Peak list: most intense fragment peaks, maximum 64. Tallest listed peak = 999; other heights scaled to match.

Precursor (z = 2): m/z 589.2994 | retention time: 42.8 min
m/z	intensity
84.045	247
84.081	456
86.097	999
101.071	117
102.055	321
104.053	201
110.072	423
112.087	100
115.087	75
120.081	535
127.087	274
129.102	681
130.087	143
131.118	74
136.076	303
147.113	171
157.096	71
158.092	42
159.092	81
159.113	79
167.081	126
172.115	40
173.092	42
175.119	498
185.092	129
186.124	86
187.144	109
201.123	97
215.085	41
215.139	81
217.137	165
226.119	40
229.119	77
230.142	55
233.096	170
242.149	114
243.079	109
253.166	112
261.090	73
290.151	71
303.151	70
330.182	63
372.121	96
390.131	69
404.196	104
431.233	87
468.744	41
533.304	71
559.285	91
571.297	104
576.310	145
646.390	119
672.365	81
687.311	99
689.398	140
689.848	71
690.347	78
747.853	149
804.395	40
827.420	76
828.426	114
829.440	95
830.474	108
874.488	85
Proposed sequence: EMEVLTK[Carbamyl]ER (90%)
Mods: carbamylation on K7
Molecular formula: C48H84N14O18S
Calculated mass: 1176.5809 Da
Precursor mass error: +2.9 ppm
Intensity explained: 34%
Bond coverage: 5 of 8
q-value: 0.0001
Precursor neutral mass: 1176.584 Da
Order not fixed by the main ion series: E1-M2, T6-E8
Peak identities:
y1 +R	175.119
y4 +TK[Carbamyl]E	576.310
y5 +L	689.398
b2 +EM	261.090
b3 +E	390.131
y1-NH3	158.092
y4-NH3	559.285
y5-NH3	672.365
b2-H2O	243.079
b3-H2O	372.121
a1	102.055
a2	233.096
imm. E-H2O	84.045
imm. L/I	86.097
imm. M	104.053
imm. R-NH3	112.087

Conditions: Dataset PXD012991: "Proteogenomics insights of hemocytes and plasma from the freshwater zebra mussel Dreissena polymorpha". The sample material stems from Dreissena polymorpha. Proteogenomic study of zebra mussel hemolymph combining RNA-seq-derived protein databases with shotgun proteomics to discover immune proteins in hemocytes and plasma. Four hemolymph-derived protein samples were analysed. Protein digestion was performed with trypsin. Instrument of acquisition: Q Exactive.